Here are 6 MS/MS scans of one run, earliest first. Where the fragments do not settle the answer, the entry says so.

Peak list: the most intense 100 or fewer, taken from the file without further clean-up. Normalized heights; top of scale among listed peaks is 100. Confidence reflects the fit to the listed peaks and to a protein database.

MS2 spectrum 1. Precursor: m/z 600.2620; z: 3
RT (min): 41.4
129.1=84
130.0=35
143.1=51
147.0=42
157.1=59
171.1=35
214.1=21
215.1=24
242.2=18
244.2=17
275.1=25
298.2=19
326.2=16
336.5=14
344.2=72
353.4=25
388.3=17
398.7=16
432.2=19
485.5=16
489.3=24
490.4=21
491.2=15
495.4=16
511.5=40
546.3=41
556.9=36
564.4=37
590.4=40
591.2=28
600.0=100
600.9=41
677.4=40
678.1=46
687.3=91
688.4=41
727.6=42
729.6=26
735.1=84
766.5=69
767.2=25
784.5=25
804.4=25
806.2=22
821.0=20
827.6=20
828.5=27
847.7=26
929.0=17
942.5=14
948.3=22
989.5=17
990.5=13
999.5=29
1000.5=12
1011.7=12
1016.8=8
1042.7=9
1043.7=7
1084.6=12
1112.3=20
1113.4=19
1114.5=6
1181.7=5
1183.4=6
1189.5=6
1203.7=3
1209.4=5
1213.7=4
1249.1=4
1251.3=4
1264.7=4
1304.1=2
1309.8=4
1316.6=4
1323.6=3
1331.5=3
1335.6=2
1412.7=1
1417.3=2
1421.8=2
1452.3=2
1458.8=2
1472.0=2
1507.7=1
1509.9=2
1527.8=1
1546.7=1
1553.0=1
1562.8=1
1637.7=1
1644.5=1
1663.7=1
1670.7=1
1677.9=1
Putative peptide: none found

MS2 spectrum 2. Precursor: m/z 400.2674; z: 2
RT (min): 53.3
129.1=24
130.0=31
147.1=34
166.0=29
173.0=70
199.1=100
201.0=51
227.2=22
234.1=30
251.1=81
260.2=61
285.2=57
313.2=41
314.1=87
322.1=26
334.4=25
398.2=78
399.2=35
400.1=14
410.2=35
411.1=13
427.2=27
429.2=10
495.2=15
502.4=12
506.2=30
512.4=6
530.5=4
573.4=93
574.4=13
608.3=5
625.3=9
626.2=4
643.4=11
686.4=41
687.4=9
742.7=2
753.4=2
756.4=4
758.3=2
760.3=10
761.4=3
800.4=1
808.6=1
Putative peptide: LLAEILK
How sure: 0.90
Elemental formula: C38H70N8O10
Fragment matches: 129.1 = y1-H2O, 147.1 = y1, 199.1 = a2, 227.2 = b2, 260.2 = y2, 427.2 = b4, 502.4 = y4, 512.4 = a5, 573.4 = y5, 574.4 = y5 M+1, 686.4 = y6, 687.4 = y6 M+1

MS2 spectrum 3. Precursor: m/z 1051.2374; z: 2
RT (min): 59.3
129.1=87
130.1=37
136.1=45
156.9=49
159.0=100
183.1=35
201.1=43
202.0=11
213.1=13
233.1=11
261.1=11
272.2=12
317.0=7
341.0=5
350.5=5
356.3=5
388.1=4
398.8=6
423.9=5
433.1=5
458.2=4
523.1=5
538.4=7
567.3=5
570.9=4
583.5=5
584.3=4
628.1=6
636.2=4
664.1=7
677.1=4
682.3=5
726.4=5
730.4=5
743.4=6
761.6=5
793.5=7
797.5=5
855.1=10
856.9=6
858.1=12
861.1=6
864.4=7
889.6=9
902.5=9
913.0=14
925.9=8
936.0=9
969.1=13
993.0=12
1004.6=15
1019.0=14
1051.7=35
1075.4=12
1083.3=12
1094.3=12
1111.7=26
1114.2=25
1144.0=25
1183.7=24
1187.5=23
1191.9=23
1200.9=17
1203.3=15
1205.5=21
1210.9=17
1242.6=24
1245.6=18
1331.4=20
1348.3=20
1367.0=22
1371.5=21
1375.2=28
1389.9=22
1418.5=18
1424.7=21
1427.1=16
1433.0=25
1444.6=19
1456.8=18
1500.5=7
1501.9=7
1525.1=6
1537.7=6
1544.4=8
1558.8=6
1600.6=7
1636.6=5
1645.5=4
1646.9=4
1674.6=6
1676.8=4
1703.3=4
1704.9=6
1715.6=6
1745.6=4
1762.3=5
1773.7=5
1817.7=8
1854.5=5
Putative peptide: no confident match

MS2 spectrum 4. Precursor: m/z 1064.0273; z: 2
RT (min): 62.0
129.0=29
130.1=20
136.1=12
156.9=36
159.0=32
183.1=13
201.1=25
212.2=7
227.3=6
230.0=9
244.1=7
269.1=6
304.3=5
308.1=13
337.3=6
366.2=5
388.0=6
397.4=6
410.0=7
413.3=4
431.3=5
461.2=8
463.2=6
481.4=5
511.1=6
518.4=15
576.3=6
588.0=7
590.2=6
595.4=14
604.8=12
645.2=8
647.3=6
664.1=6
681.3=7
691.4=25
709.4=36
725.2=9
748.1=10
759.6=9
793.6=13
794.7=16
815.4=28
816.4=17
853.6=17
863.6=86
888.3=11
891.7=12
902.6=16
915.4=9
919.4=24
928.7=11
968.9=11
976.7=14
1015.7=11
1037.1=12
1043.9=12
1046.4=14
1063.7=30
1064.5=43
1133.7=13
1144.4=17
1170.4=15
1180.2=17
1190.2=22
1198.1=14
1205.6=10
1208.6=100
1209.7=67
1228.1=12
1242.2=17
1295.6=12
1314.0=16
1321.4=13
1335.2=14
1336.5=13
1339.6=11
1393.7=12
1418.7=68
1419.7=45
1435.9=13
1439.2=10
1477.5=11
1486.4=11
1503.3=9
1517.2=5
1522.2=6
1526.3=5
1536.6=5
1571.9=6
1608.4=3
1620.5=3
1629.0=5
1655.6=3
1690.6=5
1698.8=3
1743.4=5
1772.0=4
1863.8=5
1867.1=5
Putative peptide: GEGTGPPLPLPPAQPGAEGGGDR
How sure: 0.90
Elemental formula: C91H143N27O32
Fragment matches: 159.0 = a2, 244.1 = b3, 461.2 = y5, 481.4 = b6-H2O, 590.2 = y6, 604.8 = y13²⁺, 681.3 = a8, 691.4 = b8-H2O, 709.4 = b8, 815.4 = y9, 816.4 = y9 M+1, 863.6 = y18²⁺, 919.4 = b10, 1208.6 = y13, 1209.7 = y13 M+1, 1295.6 = b14-NH3, 1418.7 = y15, 1419.7 = y15 M+1, 1629.0 = y17, 1867.1 = y20-NH3

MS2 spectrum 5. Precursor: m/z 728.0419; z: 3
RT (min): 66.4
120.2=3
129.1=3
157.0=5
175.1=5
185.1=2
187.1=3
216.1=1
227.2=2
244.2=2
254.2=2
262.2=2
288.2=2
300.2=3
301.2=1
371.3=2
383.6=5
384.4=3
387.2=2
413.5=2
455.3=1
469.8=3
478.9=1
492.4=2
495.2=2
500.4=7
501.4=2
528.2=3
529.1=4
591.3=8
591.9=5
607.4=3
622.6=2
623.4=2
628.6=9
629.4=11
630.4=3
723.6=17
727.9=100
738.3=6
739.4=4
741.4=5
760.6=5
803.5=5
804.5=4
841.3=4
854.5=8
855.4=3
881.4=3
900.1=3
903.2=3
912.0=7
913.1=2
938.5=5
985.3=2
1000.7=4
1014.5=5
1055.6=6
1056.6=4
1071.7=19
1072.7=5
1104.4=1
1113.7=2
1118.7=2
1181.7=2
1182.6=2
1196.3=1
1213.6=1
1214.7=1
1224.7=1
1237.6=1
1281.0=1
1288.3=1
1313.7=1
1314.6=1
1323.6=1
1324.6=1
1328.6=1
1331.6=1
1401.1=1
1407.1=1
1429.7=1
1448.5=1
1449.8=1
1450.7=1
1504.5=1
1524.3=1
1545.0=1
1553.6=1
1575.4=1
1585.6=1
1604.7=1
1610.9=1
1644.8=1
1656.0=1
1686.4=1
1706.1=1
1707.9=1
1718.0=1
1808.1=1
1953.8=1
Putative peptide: IRNEDLIFNESLGQGTFTK
How sure: 0.80
Fragment matches: 120.2 = imm. F, 129.1 = y1-H2O, 371.3 = b6²⁺, 469.8 = y9²⁺, 495.2 = b4-H2O, 591.3 = y11²⁺, 738.3 = y7, 741.4 = b6, 854.5 = b7, 855.4 = b7 M+1, 900.1 = y16²⁺, 938.5 = y9, 1181.7 = y11, 1182.6 = y11 M+1, 1313.7 = b11-H2O, 1328.6 = y12, 1331.6 = b11

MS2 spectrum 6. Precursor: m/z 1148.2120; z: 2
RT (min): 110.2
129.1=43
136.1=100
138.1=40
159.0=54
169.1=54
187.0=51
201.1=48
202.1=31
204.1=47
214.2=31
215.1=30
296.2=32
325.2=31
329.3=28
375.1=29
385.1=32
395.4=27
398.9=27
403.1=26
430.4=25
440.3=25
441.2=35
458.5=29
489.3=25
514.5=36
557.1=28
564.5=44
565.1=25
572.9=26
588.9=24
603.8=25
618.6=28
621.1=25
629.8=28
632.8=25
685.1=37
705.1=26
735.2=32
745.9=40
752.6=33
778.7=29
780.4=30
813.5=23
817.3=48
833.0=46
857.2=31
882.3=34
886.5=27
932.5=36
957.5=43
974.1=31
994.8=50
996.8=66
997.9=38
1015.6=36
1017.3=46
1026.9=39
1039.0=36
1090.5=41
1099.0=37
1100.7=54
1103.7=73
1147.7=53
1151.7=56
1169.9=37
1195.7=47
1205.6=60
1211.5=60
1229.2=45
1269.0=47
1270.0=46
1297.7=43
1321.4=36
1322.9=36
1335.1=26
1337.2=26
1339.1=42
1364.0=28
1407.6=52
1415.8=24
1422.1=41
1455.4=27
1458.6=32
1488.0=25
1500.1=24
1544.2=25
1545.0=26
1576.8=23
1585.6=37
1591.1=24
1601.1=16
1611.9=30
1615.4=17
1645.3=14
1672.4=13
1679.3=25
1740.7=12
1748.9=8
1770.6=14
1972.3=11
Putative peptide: unknown

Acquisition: Origin (species): Mus musculus. Experimental condition: strain: Swiss; material: brain synaptic membrane fraction; time: postnatal day 15. The proteins had been digested by trypsin. For these measurements the instrument was Orbitrap Fusion and fragmentation was done by HCD. Low-resolution MS/MS; allow 0.5 m/z on fragment masses.